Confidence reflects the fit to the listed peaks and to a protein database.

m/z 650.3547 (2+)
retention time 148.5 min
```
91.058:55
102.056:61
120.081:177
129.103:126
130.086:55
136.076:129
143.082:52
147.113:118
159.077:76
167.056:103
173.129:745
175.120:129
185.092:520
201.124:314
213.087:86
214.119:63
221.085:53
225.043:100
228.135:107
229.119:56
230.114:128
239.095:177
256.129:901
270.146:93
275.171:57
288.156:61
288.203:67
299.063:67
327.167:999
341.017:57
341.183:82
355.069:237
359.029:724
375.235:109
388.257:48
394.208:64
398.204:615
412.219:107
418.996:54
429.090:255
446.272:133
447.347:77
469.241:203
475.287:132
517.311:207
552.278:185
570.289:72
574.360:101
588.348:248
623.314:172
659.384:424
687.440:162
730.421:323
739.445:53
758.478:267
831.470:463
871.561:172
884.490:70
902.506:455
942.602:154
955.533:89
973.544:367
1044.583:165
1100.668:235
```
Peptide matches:
1) (ac)-AAAAAATAAAAASIR 99%
Modified residues: acetylation on the N-terminus
Elemental formula: C54H94N18O19
Intensity explained: 65%
Cleavages seen: 13 of 14
Protein match: Sec1 family domain-containing protein 1 (SCFD1, Q8WVM8)
Position in protein: 2-16
Taxon: Homo sapiens
Precursor neutral mass: 1298.695 Da
Order not fixed by the main ion series: A1-A2
Fragment annotation: 327.17: b4, 256.13: b3, 173.13: internal SI-CO, 398.20: b5, 185.09: b2, 831.47: y9, 902.51: y10, 659.38: y7, 973.54: y11, 730.42: y8, 201.12: internal SI, 588.35: y6, 517.31: y5, 469.24: b6, 552.28: b7-H2O, 623.31: b8-H2O, 1044.58: y12, 446.27: y4, 175.12: y1, 230.11: internal AAS, 375.24: y3, 228.14: a3, 955.53: y11-H2O, 159.08: internal AS, 570.29: b7, 884.49: y10-H2O, 288.20: y2, 214.12: internal AAA, 143.08: internal AA

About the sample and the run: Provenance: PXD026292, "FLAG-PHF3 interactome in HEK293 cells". This one is from Homo sapiens. Enzyme: trypsin. Fragmentation: HCD; instrument: Q Exactive.